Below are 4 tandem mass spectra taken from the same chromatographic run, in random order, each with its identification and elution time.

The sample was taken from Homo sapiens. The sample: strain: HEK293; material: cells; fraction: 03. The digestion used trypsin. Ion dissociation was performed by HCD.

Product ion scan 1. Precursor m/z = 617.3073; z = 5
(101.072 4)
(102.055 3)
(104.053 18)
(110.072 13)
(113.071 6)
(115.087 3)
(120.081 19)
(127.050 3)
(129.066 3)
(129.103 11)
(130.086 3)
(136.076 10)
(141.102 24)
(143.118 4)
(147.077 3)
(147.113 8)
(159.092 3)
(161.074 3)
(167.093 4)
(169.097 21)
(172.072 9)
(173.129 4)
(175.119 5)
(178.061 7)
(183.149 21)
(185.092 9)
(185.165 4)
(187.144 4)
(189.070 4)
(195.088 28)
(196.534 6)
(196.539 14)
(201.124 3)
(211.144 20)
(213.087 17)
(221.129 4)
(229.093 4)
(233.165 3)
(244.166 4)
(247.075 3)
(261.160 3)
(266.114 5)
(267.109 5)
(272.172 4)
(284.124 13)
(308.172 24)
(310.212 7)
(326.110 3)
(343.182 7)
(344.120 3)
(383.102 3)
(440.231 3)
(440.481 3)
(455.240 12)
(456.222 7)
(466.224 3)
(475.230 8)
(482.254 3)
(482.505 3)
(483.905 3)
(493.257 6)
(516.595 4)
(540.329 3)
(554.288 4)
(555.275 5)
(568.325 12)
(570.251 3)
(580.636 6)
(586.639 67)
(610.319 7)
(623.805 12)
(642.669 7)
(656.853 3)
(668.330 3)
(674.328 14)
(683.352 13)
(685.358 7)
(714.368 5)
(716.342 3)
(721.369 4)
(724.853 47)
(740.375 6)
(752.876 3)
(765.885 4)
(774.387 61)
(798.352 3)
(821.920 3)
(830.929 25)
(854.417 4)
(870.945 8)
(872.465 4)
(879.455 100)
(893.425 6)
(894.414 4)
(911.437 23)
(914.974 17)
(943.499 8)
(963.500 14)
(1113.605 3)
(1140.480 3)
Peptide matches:
1. GHIFLDGNGMDPAPLVTTHTWHPC(+57.02)RPR - 0.99
Assigned peaks:
104.053 imm M
110.072 imm H
120.081 imm F
141.102 internal-PA-CO
159.092 imm W
161.074 internal-GM-CO
167.093 a2
169.097 internal-PA
172.072 internal-GN
173.129 internal-VT-CO
175.119 y1
183.149 internal-PL-CO
185.092 internal-DP-CO
189.070 internal-GM
195.088 b2
201.124 internal-VT
211.144 internal-PL
213.087 internal-DP
229.093 internal-GNG
233.165 internal-IF-CO
247.075 internal-MD
261.160 internal-IF
272.172 y2
284.124 internal-DPA
308.172 b3
310.212 internal-PLV
343.182 y5++
344.120 internal-DGNG
455.240 b4
456.222 b9++
516.595 y12+++
540.329 a5
554.288 y13+++
555.275 y8++
568.325 b5
570.251 b11-H2O++
586.639 y14+++
610.319 y15+++
623.805 y9++
642.669 y16+++
668.330 y5-NH3
674.328 y10++
683.352 b6
685.358 y5
716.342 y11-NH3++
724.853 y11++
740.375 b7
774.387 y12++
821.920 y13-H2O++
830.929 y13++
854.417 b8
870.945 y14-NH3++
879.455 y14++
893.425 b9-H2O
894.414 b9-NH3
911.437 b9
914.974 y15++
963.500 y16++
1140.480 b11-NH3
Eluted at 54.1 min

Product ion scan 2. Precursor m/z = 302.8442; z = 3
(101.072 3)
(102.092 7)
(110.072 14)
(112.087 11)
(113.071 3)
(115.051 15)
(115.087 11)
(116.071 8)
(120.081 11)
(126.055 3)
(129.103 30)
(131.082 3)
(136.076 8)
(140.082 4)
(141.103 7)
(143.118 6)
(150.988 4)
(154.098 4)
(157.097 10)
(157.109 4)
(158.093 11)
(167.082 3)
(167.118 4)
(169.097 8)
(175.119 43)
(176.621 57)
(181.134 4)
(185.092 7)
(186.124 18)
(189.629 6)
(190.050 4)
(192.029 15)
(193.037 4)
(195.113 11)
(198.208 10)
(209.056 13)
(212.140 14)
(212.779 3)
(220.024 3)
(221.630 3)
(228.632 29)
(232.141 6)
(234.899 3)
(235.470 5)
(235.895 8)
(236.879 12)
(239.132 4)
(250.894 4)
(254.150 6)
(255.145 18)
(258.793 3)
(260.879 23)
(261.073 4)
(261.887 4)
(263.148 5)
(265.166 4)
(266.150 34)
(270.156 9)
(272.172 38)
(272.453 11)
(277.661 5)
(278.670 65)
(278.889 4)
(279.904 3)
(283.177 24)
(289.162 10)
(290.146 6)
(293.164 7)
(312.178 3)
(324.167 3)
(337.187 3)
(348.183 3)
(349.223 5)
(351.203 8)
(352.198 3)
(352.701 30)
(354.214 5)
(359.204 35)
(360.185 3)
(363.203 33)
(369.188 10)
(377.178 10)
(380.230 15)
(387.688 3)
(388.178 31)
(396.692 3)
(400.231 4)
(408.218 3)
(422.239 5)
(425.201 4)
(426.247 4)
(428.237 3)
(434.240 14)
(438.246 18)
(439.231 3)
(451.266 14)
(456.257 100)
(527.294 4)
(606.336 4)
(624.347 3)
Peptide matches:
1. GKPPAPSPR - 0.99
Assigned peaks:
112.087 imm R-NH3
157.097 internal-PS-CO
157.109 y1-H2O
158.093 y1-NH3
167.082 internal-PS-H2O
167.118 internal-PP-CO
169.097 b2-NH3
175.119 y1
185.092 internal-PS
186.124 b2
195.113 internal-PP
228.632 y4++
255.145 y2-NH3
265.166 b3-H2O
266.150 b3-NH3
272.172 y2
283.177 b3
352.198 y7-H2O++
359.204 y3
363.203 b4-NH3
380.230 b4
434.240 b5-NH3
438.246 y4-H2O
439.231 y4-NH3
451.266 b5
456.257 y4
527.294 y5
606.336 y6-H2O
624.347 y6
Eluted at 8.1 min

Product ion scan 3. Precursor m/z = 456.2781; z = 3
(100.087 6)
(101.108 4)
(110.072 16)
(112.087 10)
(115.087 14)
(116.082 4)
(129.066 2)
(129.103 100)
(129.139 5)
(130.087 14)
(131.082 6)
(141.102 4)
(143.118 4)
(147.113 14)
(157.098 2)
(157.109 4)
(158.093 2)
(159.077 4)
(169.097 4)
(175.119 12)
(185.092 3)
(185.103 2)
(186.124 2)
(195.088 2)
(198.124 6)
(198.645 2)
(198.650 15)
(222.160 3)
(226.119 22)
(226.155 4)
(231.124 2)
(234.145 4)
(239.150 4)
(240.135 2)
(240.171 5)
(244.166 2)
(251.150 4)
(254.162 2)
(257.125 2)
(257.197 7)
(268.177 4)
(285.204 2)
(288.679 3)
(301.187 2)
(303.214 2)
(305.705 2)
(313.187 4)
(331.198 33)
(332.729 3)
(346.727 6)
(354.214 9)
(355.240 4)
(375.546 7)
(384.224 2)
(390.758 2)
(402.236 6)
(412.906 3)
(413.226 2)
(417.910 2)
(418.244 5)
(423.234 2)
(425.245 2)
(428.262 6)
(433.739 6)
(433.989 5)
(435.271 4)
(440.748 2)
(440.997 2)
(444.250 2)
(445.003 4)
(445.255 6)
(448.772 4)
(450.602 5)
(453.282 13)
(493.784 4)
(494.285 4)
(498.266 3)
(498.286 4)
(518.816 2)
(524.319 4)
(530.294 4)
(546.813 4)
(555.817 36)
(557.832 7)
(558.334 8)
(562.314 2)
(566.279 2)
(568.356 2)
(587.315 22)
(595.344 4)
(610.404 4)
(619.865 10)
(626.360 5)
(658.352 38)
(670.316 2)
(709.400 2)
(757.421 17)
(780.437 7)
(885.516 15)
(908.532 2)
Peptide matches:
1. KKPQKVAGGAAPSK - 0.99
Assigned peaks:
101.108 a1
129.066 internal-AG
129.103 b2++
130.087 y1-NH3
141.102 internal-AP-CO
147.113 y1
157.098 y3-H2O++
169.097 internal-AP
185.092 internal-PS
198.124 internal-PQ-CO
226.119 internal-PQ
226.155 internal-KP
234.145 y2
240.135 internal-AAP
240.171 b2-NH3
257.125 internal-AGGA
257.197 b2
305.705 b5++
313.187 y3-H2O
331.198 y3
346.727 b6-NH3++
354.214 internal-KPQ
355.240 b6++
384.224 y4-H2O
390.758 b7++
402.236 y4
450.602 precursor-NH3+++
453.282 internal-PQKV
498.286 y11-H2O++
518.816 b11++
524.319 internal-PQKVA
530.294 y6
546.813 y12-H2O++
555.817 y12++
558.334 b12-H2O++
587.315 y7
610.404 b5
619.865 y13++
658.352 y8
757.421 y9
885.516 y10
Eluted at 4.8 min

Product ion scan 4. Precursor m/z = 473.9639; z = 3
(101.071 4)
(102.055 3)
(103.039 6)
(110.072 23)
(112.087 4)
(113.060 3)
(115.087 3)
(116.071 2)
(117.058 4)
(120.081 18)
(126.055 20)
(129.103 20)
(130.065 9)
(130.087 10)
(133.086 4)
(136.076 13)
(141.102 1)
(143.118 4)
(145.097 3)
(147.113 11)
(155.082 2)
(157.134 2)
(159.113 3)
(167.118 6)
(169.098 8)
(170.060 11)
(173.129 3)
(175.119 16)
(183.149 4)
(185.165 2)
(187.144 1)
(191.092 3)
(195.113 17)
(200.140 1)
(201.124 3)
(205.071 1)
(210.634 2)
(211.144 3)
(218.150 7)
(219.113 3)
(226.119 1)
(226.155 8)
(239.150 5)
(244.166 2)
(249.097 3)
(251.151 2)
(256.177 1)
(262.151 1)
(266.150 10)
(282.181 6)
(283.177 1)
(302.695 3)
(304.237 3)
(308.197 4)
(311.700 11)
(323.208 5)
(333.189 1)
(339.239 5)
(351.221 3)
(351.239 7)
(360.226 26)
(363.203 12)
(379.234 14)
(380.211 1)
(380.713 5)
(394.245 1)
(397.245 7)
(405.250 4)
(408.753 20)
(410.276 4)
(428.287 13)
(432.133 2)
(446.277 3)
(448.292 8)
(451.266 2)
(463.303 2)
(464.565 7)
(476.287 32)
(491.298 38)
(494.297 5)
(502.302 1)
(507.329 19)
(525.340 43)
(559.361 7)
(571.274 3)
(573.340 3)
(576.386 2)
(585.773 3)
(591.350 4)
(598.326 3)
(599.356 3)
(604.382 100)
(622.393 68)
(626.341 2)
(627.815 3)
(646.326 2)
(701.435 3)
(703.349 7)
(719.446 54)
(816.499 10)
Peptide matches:
1. KPPPALPPPPPLAK - 0.99
Assigned peaks:
129.103 y1-H2O
130.087 y1-NH3
141.102 internal-PA-CO
147.113 y1
167.118 internal-PP-CO
169.098 internal-PA
183.149 internal-LP-CO
195.113 internal-PP
200.140 y2-H2O
201.124 y2-NH3
210.634 b4++
211.144 internal-LP
218.150 y2
226.155 b2
266.150 internal-PPA
282.181 internal-PAL
302.695 b6++
308.197 internal-LPP
311.700 y6++
323.208 b3
351.221 b7++
360.226 y7++
363.203 internal-PPPA
379.234 internal-PPAL
405.250 internal-LPPP
408.753 y8++
410.276 y4-H2O
428.287 y4
463.303 a5
476.287 internal-PPPAL
491.298 b5
502.302 internal-PPPPL
525.340 y5
573.340 internal-PPPALP
576.386 a6
599.356 internal-PPPPPL
604.382 b6
622.393 y6
701.435 b7
719.446 y7
816.499 y8
Eluted at 39.6 min